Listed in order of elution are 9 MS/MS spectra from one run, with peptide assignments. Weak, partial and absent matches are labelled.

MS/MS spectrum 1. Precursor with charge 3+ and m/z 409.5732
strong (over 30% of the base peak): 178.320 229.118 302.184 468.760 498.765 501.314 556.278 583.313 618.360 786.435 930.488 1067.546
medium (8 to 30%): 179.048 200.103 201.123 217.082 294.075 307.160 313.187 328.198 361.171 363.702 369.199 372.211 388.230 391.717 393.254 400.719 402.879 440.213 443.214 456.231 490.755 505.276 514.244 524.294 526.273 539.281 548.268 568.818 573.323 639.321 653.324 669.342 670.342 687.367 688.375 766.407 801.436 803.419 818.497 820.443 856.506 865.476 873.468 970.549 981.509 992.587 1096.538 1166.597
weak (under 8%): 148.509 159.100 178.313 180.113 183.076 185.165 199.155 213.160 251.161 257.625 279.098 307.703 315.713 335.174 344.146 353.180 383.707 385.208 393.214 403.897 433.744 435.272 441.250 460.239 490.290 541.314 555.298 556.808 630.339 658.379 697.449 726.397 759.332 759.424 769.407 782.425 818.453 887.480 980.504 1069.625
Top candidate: KC(+57.02)PQVLLNVR
Probability correct: 65%
Next best: KC(+57.02)PQVLINVR (confidence 20%)
Precursor neutral mass: 1225.698 Da
Labelled peaks (first sequence):
  388.230 y(3)
  501.314 y(4)
  251.161 y(4)++
  307.703 y(5)++
  159.100 z(1)
  372.211 z(3)
  697.449 z(6)
  514.244 b(4)
  257.625 b(4)++
  307.160 b(5)++
  726.397 b(6)
  363.702 b(6)++
  630.339 c(5)
  856.506 c(7)
  970.549 c(8)
  1069.625 c(9)
  403.897 parent-NH3+++
Probably mixed in: IDDVINVSGHR [z=3] - b(2) 229.118, b(3) 344.146, y(3) 369.199, b(4) 443.214, y(4) 456.231, y(5) 555.298, y(6) 669.342, b(6) 670.342, b(7) 769.407, y(7) 782.425

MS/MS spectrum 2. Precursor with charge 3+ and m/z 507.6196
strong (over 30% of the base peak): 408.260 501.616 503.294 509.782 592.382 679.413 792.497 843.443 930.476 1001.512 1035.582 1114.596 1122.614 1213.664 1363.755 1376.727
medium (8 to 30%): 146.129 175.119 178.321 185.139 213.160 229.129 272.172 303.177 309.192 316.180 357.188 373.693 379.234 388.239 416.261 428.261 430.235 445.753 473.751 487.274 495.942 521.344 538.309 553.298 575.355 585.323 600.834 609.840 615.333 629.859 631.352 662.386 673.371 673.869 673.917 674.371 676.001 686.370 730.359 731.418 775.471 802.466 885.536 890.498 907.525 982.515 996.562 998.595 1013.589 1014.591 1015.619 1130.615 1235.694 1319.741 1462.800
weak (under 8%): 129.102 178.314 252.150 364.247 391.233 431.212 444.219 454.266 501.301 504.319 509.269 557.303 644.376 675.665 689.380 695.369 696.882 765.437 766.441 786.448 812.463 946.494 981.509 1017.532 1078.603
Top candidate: KYVLASLDQSLQR
Probability correct: 99%
Modifications: none
Chemical formula: C67H113N19O21
Error: +0.7 ppm
Precursor neutral mass: 1519.837 Da
Labelled peaks:
  175.119 y(1)
  303.177 y(2)
  416.261 y(3)
  503.294 y(4)
  252.150 y(4)++
  631.352 y(5)
  316.180 y(5)++
  373.693 y(6)++
  430.235 y(7)++
  946.494 y(8)
  473.751 y(8)++
  1017.532 y(9)
  509.269 y(9)++
  1130.615 y(10)
  696.882 y(12)++
  487.274 z(4)
  615.333 z(5)
  730.359 z(6)
  843.443 z(7)
  930.476 z(8)
  1001.512 z(9)
  1114.596 z(10)
  1213.664 z(11)
  1376.727 z(12)
  391.233 b(3)
  504.319 b(4)
  575.355 b(5)
  662.386 b(6)
  775.471 b(7)
  388.239 b(7)++
  890.498 b(8)
  445.753 b(8)++
  509.782 b(9)++
  553.298 b(10)++
  609.840 b(11)++
  673.869 b(12)++
  146.129 c(1)
  309.192 c(2)
  408.260 c(3)
  521.344 c(4)
  592.382 c(5)
  679.413 c(6)
  792.497 c(7)
  907.525 c(8)
  454.266 c(8)++
  1035.582 c(9)
  1122.614 c(10)
  1235.694 c(11)
  1363.755 c(12)
  557.303 y(10)-NH3++
  644.376 b(6)-H2O
  379.234 b(7)-H2O++
  600.834 b(11)-H2O++
  501.616 parent-H2O+++
  213.160 VL internal
  674.371 b(12)++ isotope

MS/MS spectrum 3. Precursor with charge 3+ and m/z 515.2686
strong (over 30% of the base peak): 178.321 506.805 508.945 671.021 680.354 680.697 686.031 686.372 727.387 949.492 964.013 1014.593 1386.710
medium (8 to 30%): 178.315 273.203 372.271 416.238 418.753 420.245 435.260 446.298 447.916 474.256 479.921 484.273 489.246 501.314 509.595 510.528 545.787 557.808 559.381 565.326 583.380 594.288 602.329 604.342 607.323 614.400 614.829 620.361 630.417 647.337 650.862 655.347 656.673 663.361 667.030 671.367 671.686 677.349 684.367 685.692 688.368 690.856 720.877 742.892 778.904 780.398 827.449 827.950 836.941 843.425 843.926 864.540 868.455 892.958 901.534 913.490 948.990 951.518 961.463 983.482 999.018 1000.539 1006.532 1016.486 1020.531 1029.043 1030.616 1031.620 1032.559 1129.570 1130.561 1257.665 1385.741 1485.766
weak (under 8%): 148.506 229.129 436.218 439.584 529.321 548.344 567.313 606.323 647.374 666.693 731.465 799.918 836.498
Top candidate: SDLNFMPPPLKER
Probability correct: 99%
Modifications: none
Chemical formula: C69H110N18O20S
Error: -1.6 ppm
Precursor neutral mass: 1542.784 Da
Labelled peaks:
  836.498 y(7)
  418.753 y(7)++
  484.273 y(8)++
  557.808 y(9)++
  614.829 y(10)++
  671.367 y(11)++
  447.916 y(11)+++
  416.238 z(3)
  529.321 z(4)
  951.518 z(8)
  663.361 z(11)++
  720.877 z(12)++
  594.288 c(5)
  1016.486 c(9)
  1129.570 c(10)
  1257.665 c(11)
  1386.710 c(12)
  509.595 parent-NH3+++

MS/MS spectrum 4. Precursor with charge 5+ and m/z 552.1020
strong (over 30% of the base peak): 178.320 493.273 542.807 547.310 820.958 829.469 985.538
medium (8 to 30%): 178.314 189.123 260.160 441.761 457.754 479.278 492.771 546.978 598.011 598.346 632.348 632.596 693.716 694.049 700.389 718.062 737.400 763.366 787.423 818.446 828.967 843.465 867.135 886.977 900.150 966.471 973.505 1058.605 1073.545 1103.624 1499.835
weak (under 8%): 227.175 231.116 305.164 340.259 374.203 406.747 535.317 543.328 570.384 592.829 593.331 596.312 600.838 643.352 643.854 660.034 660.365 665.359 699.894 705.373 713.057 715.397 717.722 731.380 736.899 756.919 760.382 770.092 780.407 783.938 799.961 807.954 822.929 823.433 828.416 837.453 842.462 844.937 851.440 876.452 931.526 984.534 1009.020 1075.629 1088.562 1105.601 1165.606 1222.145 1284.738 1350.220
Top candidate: VMGFIGGTADKPAPITDKEAEAILRR
Probability correct: 99%
Modifications: none
Chemical formula: C121H202N34O37S
Error: +1.6 ppm
Precursor neutral mass: 2755.474 Da
Labelled peaks:
  479.278 y(8)++
  543.328 y(9)++
  600.838 y(10)++
  718.062 y(20)+++
  406.747 z(7)++
  535.317 z(9)++
  592.829 z(10)++
  643.352 z(11)++
  699.894 z(12)++
  783.938 z(14)++
  598.011 z(16)+++
  660.034 z(18)+++
  693.716 z(19)+++
  818.446 z(23)+++
  837.453 z(24)+++
  231.116 b(2)
  305.164 c(3)
  780.407 c(8)
  851.440 c(9)
  966.471 c(10)
  596.312 c(12)++
  736.899 c(15)++
  787.423 c(16)++
  844.937 c(17)++
  973.505 c(19)++
  1009.020 c(20)++
  1073.545 c(21)++
  1165.606 c(23)++
  1222.145 c(24)++
  867.135 c(25)+++
  593.331 z(10)++ isotope
  598.346 z(16)+++ isotope
  643.854 z(11)++ isotope
  660.365 z(18)+++ isotope
  694.049 z(19)+++ isotope
  737.400 c(15)++ isotope

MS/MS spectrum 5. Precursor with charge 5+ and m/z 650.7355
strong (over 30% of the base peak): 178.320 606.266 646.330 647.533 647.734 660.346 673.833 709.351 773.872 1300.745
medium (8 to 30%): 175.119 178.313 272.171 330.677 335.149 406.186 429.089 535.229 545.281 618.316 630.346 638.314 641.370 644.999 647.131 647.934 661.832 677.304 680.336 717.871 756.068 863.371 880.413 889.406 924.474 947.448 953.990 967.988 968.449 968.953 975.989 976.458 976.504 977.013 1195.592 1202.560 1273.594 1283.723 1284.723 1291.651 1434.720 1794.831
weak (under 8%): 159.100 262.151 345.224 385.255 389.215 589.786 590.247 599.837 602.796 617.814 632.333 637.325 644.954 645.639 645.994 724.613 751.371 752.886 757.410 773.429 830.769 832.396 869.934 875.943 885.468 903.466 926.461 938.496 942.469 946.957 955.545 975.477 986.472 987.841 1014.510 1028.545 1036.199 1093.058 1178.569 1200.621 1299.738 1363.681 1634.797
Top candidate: EIIAGNGC(+57.02)GPNGDHVLLKLDHLGEEVLHSR
Probability correct: 90%
Modifications: carbamidomethylation on C8
Chemical formula: C139H225N43O45S
Error: +1.6 ppm
Precursor neutral mass: 3248.641 Da
Labelled peaks:
  175.119 y(1)
  262.151 y(2)
  926.461 y(8)
  1291.651 y(11)
  646.330 y(11)++
  159.100 z(1)
  638.314 z(11)++
  832.396 c(8)
  889.406 c(9)
  986.472 c(10)
  1434.720 c(27)++
  637.325 b(7)-H2O
  647.131 parent-H2O^5
Probably mixed in: LGSNYQAELLDAAAEAC(+57.02)R [z=3] - y(2) 335.149, y(3) 406.186, y(4) 535.229, y(5) 606.266, y(6) 677.304, y(8) 863.371

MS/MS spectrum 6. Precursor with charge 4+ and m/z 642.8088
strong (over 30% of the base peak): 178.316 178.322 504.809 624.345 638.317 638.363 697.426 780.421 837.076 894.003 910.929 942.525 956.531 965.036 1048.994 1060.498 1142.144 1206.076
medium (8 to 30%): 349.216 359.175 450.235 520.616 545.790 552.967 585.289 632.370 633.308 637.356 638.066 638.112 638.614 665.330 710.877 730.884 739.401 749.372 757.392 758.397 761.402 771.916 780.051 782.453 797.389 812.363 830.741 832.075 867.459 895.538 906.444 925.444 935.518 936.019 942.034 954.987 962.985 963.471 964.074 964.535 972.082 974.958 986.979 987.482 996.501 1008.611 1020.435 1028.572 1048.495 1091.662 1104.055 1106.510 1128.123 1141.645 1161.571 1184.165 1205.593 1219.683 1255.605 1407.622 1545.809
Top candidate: FGIDM(+15.99)NTDHTLEEVGKQFDVTR
Probability correct: 90%
Modifications: oxidation on M5
Chemical formula: C110H170N30O39S
Error: +3.8 ppm
Precursor neutral mass: 2567.206 Da
Labelled peaks:
  710.877 y(12)++
  761.402 y(13)++
  749.372 z(6)
  986.979 z(17)++
  1060.498 z(18)++
  450.235 c(4)
  812.363 c(7)
  1407.622 c(12)
  910.929 c(16)++
  974.958 c(17)++
  1048.495 c(18)++
  1206.076 c(21)++
  987.482 z(17)++ isotope

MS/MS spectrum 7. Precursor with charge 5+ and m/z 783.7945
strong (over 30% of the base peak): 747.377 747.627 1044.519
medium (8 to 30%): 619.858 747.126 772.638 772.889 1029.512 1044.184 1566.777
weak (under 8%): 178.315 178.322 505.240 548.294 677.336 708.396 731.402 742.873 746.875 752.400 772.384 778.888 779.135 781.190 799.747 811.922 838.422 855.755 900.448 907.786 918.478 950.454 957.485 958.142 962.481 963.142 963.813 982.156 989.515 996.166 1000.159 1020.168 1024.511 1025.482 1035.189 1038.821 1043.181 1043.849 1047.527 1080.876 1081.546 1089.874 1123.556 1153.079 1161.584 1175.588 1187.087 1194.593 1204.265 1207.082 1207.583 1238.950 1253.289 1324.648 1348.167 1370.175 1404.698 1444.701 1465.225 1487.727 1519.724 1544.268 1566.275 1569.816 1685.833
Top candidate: YRGPGELQAGATWDDC(+57.02)LPTPPLRPGYRPQTLEFR
Probability correct: 90%
Modifications: carbamidomethylation on C16
Chemical formula: C175H264N50O51S
Error: +1.0 ppm
Precursor neutral mass: 3913.936 Da
Labelled peaks:
  752.400 z(12)++
  799.747 z(20)+++
  957.485 z(24)+++
  1000.159 z(26)+++
  1029.512 b(10)
  548.294 c(5)
  677.336 c(6)
  918.478 c(8)
  989.515 c(9)
  1404.698 c(13)
  1519.724 c(14)
  1207.082 c(22)++
  1089.874 c(29)+++
  1123.556 c(30)+++
  1204.265 c(32)+++
  1253.289 c(33)+++
  1207.583 c(22)++ isotope

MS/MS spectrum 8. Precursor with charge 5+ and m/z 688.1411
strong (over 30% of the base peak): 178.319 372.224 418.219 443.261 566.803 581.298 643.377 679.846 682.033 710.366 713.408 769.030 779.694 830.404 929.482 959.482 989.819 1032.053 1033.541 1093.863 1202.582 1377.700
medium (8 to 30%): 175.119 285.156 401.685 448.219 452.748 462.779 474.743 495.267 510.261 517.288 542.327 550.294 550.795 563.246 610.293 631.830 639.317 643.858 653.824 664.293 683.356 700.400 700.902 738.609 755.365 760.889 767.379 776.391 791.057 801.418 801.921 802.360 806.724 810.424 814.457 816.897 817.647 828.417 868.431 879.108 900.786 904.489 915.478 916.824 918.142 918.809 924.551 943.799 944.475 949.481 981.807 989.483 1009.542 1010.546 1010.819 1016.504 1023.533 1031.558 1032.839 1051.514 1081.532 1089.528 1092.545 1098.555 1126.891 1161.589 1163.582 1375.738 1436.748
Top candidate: GVHPSDELLALPADFHLDSEHALAVPGC(+57.02)QGQR
Probability correct: 85%
Modifications: carbamidomethylation on C28
Chemical formula: C149H230N44O48S
Error: +1.8 ppm
Precursor neutral mass: 3435.669 Da
Labelled peaks:
  175.119 y(1)
  802.360 y(7)
  401.685 y(7)++
  755.365 y(14)++
  769.030 y(21)+++
  806.724 y(22)+++
  830.404 y(23)+++
  639.317 z(12)++
  981.807 z(27)+++
  1010.819 z(28)+++
  474.743 b(9)++
  510.261 b(10)++
  566.803 b(11)++
  879.108 b(25)+++
  495.267 c(5)
  610.293 c(6)
  915.478 c(17)++
  1016.504 c(19)++
  989.483 c(28)+++
  1093.863 c(31)+++
  989.819 c(28)+++ isotope

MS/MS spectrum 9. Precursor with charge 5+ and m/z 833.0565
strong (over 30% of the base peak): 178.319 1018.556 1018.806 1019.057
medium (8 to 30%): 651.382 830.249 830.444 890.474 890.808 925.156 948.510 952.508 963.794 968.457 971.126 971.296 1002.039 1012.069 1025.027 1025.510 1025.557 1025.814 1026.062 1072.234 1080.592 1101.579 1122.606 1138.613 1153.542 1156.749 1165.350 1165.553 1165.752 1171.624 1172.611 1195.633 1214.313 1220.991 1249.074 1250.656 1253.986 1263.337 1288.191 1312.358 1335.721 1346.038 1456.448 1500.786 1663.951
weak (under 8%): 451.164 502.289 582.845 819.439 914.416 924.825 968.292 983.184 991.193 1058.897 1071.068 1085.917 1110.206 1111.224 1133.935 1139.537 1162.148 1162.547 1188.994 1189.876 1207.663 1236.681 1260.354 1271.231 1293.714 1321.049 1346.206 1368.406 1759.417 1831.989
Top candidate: HMVASGLGISILPLSAVDSHHYAQGVIEVRPLTPPVPFR
Probability correct: 60%
Precursor neutral mass: 4160.246 Da
Labelled peaks:
  924.825 y(25)+++
  502.289 z(4)
  1012.069 z(18)++
  1080.592 z(19)++
  890.474 z(24)+++
  1663.951 c(17)
  1002.039 c(20)++
  1122.606 c(32)+++
  1220.991 c(35)+++
  890.808 z(24)+++ isotope
  925.156 y(25)+++ isotope

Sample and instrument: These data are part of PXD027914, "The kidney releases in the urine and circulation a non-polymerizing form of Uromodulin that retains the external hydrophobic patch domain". For digestion, trypsin was used. Ion dissociation was performed by EThcD.